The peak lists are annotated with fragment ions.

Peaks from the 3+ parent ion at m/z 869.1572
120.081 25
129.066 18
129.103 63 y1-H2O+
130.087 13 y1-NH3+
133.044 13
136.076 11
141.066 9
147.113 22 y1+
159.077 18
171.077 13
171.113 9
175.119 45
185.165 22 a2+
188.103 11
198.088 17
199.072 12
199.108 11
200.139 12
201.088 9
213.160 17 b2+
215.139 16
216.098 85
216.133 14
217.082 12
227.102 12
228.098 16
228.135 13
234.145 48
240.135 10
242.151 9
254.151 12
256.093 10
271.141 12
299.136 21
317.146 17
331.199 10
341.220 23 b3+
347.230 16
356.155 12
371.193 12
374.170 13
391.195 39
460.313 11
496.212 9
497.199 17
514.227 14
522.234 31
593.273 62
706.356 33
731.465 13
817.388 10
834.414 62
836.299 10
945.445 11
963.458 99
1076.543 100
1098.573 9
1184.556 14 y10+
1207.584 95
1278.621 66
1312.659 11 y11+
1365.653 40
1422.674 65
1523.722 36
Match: IVQVVTAEAVAVLKGEQEKEAEHK - good, 90%
Modified residues: none | Chemical formula: C114H193N31O38 | Bond coverage: 5 of 23 | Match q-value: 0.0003 | Protein match: Microtubule-associated protein (MAP2, A0ABI7YUH5) | Residues: 94-117 | Observed mass: 2604.450 Da | Order taken from the database: I1-V2, V4-L13, G15-H23
Probably co-isolated: TNTGSAMLEQIAMSER, 2+, precursor 869.91. Ions: 175.119 -> y1+, 216.098 -> b2+, 317.146 -> b3+, 374.170 -> b4+, 391.195 -> y3+, 522.234 -> y4+, 593.273 -> y5+, 706.356 -> y6+, 834.414 -> y7+, 963.458 -> y8+, 1076.543 -> y9+, 1207.584 -> y10+, 1278.621 -> y11+, 1365.653 -> y12+, 1422.674 -> y13+, 1523.722 -> y14+

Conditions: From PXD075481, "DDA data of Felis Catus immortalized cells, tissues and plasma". Organism: Felis catus. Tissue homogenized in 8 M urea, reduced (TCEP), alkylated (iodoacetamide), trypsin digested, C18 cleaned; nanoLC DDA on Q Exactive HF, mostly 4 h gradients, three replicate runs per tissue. Sample conditions: material: brain tissue; health: healthy. Cleavage enzyme: trypsin. Fragmentation: HCD; instrument: Q Exactive HF.